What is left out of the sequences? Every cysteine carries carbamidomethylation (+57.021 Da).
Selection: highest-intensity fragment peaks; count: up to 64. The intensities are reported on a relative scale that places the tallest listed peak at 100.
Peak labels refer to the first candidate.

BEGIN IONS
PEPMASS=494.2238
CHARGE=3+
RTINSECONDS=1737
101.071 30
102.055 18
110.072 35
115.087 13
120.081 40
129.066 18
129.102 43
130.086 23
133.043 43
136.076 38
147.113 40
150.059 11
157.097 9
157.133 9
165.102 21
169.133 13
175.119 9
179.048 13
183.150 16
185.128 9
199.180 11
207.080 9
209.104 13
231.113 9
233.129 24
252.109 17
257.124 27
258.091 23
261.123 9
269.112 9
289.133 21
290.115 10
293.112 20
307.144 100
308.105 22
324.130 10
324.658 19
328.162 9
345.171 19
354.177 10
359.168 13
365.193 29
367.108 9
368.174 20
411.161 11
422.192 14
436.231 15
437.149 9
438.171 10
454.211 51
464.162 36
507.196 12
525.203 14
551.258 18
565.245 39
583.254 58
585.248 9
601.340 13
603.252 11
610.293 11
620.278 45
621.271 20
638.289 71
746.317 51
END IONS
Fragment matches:
* 147.113 = y1
* 307.144 = y2
* 454.211 = y3
* 583.254 = y4
* 746.317 = y5
* 422.192 = y6++
* 365.193 = b3
* 436.231 = b4
* 551.258 = b5
* 638.289 = b6
* 368.174 = b7++
* 129.102 = y1-H2O
* 130.086 = y1-NH3
* 289.133 = y2-H2O
* 290.115 = y2-NH3
* 565.245 = y4-H2O
* 620.278 = b6-H2O
* 359.168 = b7-H2O++
* 610.293 = a6
* 209.104 = int. HA
* 233.129 = int. PY-CO
* 252.109 = int. NH
* 261.123 = int. PY
* 293.112 = int. YE
* 308.105 = int. FC
* 324.130 = int. HAD
* 411.161 = int. HADS
* 437.149 = int. EFC
* 438.171 = int. NHAD
* 102.055 = Imm-E
* 110.072 = Imm-H
* 120.081 = Imm-F
* 133.043 = Imm-C(cam)
* 136.076 = Imm-Y
Ranked matches:
* LNHADSPYEFCK (prob. 99%)
PTMs: only the fixed ones
Molecular formula: C65H93N17O21S
Theoretical neutral mass: 1479.6453 Da
From protein: MIR domain-containing protein (CHLRE_16g665450v5, A0A2K3CTW4)
Protein's organism: Chlamydomonas reinhardtii
Neutral mass: 1479.650 Da
Order not shown by the fragments: L1-H3

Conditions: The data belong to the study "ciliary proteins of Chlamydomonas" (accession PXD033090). The material is from Chlamydomonas reinhardtii. The study asks how different transition zone proteins control the protein composition of cilia in Chlamydomonas reinhardtii. Cilia were isolated from wild type and three transition zone mutants (tctn1, cep290, nphp4) and profiled by label-free proteomics. Recorded for this sample: strain: 21gr (CC-1690, mt+); genotype: wild type; material: cilia. The proteins were cleaved with trypsin. Spectra from Q Exactive HF, fragmentation method HCD.